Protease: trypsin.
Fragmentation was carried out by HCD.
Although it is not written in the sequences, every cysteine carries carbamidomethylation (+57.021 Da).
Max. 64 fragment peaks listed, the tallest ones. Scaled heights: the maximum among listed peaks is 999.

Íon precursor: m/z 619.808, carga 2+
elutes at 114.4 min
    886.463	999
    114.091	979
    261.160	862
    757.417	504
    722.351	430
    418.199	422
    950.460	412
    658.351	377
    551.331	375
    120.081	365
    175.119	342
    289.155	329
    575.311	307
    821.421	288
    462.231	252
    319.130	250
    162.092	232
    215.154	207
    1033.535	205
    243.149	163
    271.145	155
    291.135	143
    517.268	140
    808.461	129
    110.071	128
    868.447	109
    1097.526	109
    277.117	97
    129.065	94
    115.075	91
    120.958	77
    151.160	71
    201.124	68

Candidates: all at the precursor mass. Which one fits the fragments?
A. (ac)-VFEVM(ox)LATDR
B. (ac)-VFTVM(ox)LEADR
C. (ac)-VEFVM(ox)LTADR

Which one? A, (ac)-VFEVM(ox)LATDR.

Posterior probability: 0.90
Peak assignments: a_1 at 114.091 | imm F at 120.081 | y_1 at 175.119 | a_2 at 261.160 | b_2-H2O at 271.145 | int. FE at 277.117 | b_2 at 289.155 | b_3 at 418.199 | y_4 at 462.231 | b_4 at 517.268 | y_5 at 575.311 | y_6-CH4SO at 658.351 | y_6 at 722.351 | y_7-CH4SO at 757.417 | y_7 at 821.421 | y_8-CH4SO at 886.463 | y_8 at 950.460 | y_9-CH4SO at 1033.535 | y_9 at 1097.526